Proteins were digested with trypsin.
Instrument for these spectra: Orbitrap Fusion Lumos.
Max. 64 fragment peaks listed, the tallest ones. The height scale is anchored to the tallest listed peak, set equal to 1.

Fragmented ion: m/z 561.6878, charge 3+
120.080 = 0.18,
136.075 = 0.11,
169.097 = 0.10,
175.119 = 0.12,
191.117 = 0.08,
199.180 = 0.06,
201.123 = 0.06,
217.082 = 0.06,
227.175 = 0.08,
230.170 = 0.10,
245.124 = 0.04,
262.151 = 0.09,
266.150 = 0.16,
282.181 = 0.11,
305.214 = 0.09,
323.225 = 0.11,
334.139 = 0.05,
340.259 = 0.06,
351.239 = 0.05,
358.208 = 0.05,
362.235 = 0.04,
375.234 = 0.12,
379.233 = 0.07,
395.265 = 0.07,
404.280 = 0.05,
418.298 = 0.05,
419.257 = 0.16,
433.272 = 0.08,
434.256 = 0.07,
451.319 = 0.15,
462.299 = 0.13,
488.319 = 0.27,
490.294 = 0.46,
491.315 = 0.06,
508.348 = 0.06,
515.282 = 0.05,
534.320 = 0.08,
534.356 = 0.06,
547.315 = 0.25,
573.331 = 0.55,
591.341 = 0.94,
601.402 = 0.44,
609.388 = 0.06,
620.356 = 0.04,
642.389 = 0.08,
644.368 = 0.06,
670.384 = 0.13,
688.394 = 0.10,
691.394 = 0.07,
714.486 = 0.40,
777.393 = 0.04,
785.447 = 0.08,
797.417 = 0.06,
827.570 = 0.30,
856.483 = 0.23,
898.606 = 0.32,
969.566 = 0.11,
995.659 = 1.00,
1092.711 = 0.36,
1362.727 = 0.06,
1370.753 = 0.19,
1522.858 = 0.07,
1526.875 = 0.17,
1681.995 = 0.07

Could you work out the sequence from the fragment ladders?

Given a precursor m/z of 561.6878 and a charge of 3+, the neutral mass equals 1682.042 Da.

Stepping through the y ions from the C-terminus, beginning from water plus a proton (19.018):
y1 175.119: +156.101 = R
y2 262.151: +87.032 = S
y3 375.234: +113.083 = L/I
y4 488.319: +113.085 = L/I
y5 601.402: +113.083 = L/I
y6 714.486: +113.084 = L/I
y7 827.570: +113.084 = L/I
y8 898.606: +71.036 = A
y9 995.659: +97.053 = P
y10 1092.711: +97.052 = P
From the last y ion to the whole peptide (MH+): 590.34 = residues left unassigned

b ions, from the N-terminus, starting at a proton (1.007):
b1 362.235: +361.228 = G with the terminal +304.21
b2 419.257: +57.022 = G
b3 490.294: +71.037 = A
b4 591.341: +101.047 = T
b5 688.394: +97.053 = P
b6 785.447: +97.053 = P
b7 856.483: +71.036 = A
b8 969.566: +113.083 = L/I

[+304.2071]-GGATPPALLLLLSR is the matched peptide, and its calculated mass is 1682.042 Da. Telling L from I takes more than these masses.

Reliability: 0.99
Marked peaks:
169.097,internal PA
175.119,y1
199.180,internal LL-CO
201.123,internal LS
227.175,internal LL
245.124,y2-NH3
262.151,y2
266.150,internal PPA
282.181,internal PAL
305.214,cleaved tag
340.259,internal LLL
358.208,y3-NH3
362.235,b1
375.234,y3
379.233,internal PPAL
395.265,internal PALL
419.257,b2
462.299,a3
488.319,y4
490.294,b3
508.348,internal PALLL
573.331,b4-H2O
591.341,b4
601.402,y5
670.384,b5-H2O
688.394,b5
714.486,y6
785.447,b6
827.570,y7
856.483,b7
898.606,y8
969.566,b8
995.659,y9
1092.711,y10